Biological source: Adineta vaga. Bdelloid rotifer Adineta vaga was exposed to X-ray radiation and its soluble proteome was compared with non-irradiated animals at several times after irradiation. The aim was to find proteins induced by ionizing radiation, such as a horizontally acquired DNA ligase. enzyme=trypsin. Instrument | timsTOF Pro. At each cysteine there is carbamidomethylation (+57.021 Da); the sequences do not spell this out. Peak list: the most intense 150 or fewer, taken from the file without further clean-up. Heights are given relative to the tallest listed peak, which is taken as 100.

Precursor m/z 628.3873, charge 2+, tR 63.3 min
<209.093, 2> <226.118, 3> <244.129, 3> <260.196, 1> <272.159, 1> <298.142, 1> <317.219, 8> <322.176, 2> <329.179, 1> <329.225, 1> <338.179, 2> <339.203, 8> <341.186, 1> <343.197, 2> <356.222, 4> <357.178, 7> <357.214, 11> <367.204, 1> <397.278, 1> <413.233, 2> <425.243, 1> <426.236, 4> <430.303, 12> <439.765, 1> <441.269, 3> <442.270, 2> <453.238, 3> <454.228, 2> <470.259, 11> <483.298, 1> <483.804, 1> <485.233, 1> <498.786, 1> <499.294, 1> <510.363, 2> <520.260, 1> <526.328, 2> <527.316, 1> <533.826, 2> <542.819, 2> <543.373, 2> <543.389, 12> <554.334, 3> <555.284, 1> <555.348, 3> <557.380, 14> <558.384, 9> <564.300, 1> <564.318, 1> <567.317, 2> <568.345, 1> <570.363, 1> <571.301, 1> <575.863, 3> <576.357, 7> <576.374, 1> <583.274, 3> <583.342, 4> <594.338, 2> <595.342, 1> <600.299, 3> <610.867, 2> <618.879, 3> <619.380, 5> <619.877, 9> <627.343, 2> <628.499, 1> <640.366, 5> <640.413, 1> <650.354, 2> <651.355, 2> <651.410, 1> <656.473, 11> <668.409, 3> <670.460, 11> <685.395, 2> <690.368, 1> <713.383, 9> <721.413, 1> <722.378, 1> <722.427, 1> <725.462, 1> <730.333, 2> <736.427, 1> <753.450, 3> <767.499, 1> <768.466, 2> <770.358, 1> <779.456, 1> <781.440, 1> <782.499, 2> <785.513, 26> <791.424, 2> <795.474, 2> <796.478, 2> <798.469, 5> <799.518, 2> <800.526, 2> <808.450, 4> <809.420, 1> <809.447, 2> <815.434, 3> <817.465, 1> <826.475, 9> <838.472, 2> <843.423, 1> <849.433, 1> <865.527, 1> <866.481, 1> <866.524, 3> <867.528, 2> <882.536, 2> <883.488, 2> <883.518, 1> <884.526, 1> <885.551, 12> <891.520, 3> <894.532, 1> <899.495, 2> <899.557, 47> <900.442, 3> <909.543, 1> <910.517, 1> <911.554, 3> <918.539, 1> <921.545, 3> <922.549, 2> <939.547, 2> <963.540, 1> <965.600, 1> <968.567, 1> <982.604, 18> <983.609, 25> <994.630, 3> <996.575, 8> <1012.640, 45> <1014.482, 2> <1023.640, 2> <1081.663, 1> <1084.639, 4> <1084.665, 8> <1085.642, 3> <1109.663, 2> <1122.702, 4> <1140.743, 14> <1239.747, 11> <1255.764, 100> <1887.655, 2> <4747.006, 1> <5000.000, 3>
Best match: DKLNELLIGLK
Assignment confidence: 0.99
Modifications: none
Theoretical neutral mass: 1254.7547 Da
Precursor error: +4.2 ppm
Measured neutral mass: 1254.760 Da
Order not fixed by the main ion series: none
Peak labels:
- 226.118: b2-H2O
- 244.129: b2
- 260.196: y2
- 317.219: y3
- 339.203: b3-H2O
- 356.222: int(ELL)
- 357.178: int(LNE)
- 357.214: b3
- 430.303: y4
- 454.228: b4-NH3
- 470.259: int(LNEL)
- 498.786: b9(2+)
- 543.389: y5
- 583.274: b5-NH3
- 600.299: b5
- 619.380: p-H2O(2+)
- 619.877: p-NH3(2+)
- 656.473: y6
- 713.383: b6
- 767.499: y7-H2O
- 785.513: y7
- 798.469: a7
- 808.450: b7-H2O
- 809.447: b7-H2O isotope
- 826.475: b7
- 882.536: y8-NH3
- 899.557: y8
- 911.554: a8
- 921.545: b8-H2O
- 922.549: b8-H2O isotope
- 939.547: b8
- 994.630: y9-H2O
- 996.575: b9
- 1012.640: y9
- 1081.663: a10
- 1109.663: b10
- 1140.743: y10
- 1255.764: p